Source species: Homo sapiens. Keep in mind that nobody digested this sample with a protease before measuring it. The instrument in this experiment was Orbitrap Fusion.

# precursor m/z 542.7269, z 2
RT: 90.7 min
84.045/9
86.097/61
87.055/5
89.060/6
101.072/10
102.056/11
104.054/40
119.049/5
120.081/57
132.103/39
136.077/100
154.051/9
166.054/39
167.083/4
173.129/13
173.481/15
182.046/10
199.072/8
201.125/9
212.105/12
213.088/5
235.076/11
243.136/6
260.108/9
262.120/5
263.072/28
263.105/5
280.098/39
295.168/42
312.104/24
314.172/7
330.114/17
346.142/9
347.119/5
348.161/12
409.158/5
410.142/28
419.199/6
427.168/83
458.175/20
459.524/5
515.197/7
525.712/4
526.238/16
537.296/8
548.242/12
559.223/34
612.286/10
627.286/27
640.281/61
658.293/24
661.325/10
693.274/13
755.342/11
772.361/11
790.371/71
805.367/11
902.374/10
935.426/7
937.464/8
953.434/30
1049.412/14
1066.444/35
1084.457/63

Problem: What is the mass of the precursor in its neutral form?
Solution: 1083.439 Da, the result of (m/z minus 1.00728) times 2.

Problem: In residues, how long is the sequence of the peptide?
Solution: 9 amino acid residues.

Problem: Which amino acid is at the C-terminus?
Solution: It is methionine (M).

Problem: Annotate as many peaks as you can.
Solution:
427.17	y3
1084.46	precursor
640.28	b6-H2O
120.08	imm(F)
104.05	imm(M)
280.10	y2
166.05	y1
559.22	b5
263.07	y2-NH3
410.14	y3-NH3
627.29	y5
658.29	b6
312.10	b3-H2O
458.18	b4
330.11	b3
526.24	y4
173.13	int(TV-CO)
102.06	y1-CH4SO
805.37	b7
755.34	y6
101.07	imm(Q)
182.05	b2-NH3
902.37	b8-NH3
201.13	int(TV)
84.05	a1
260.11	int(MQ)
199.07	b2
409.16	y3-H2O
262.12	int(FN)
87.06	imm(N)

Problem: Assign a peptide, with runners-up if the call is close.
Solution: (-17.03)-QSMQTVFNM(+15.99) - 99%
Probably mixed in: SM(+15.99)LAELEYL (2+, m/z 542.77): y1 132.10, b2 235.08, y2 295.17, b3 348.16, b4 419.20, y4 537.30, b5 548.24, b6 661.33, b7 790.37, b8 953.43